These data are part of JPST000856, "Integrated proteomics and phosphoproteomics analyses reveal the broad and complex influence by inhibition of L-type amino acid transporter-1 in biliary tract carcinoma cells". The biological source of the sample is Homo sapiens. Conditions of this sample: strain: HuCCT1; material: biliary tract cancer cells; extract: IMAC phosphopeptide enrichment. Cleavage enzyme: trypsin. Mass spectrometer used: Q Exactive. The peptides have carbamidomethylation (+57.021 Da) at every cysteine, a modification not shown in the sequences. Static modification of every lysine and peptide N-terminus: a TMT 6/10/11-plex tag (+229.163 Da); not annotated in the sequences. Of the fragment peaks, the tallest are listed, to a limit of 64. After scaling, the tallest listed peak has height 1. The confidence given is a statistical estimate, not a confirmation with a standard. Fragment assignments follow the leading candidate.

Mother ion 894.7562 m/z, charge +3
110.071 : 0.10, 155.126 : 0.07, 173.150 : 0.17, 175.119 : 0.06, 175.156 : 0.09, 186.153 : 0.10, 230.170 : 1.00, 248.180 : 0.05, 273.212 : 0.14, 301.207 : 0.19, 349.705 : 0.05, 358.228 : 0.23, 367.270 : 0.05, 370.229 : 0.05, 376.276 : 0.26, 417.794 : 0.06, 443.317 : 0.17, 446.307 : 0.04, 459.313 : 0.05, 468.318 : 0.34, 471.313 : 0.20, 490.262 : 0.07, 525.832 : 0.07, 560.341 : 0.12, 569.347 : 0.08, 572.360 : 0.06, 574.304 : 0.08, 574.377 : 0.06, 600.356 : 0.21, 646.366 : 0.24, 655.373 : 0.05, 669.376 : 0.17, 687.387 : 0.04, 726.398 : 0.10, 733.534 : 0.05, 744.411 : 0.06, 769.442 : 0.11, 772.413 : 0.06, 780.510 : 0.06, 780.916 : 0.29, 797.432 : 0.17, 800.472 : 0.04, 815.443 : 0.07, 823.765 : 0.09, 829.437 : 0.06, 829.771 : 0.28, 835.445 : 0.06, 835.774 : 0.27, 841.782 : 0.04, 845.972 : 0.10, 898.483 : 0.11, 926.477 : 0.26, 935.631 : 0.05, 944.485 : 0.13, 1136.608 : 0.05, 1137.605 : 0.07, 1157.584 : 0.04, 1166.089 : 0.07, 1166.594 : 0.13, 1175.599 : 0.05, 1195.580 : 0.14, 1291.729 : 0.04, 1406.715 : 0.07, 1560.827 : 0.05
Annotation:
230.170	whole tag
273.212	a1
301.207	b1
358.228	b2
367.270	y2²⁺
376.276	y1
417.794	y3²⁺
443.317	a3
459.313	y4-H2O²⁺
468.318	y4²⁺
471.313	b3
525.832	y5²⁺
560.341	y6-H3PO4²⁺
572.360	a4
600.356	b4
646.366	y8-H3PO4²⁺
669.376	b5-H3PO4
726.398	b6-H3PO4
733.534	y2
780.916	y11-H3PO4²⁺
797.432	b7-H3PO4
926.477	b8-H3PO4
935.631	y4
1195.580	b11-H3PO4
1291.729	y8-H3PO4
1560.827	y11-H3PO4
Possible peptides:
- AGLES(+79.97)GAEPGDGDS(+79.97)DTTKK (very strong, 98%)
PTMs: phosphorylation on S5 and phosphorylation on S14 | Calculated monoisotopic mass: 2681.2443 Da | Error: +0.9 ppm | Backbone bonds with an ion: 9 of 18 | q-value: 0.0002 | Source protein: H/ACA ribonucleoprotein complex subunit DKC1 (DKC1, O60832)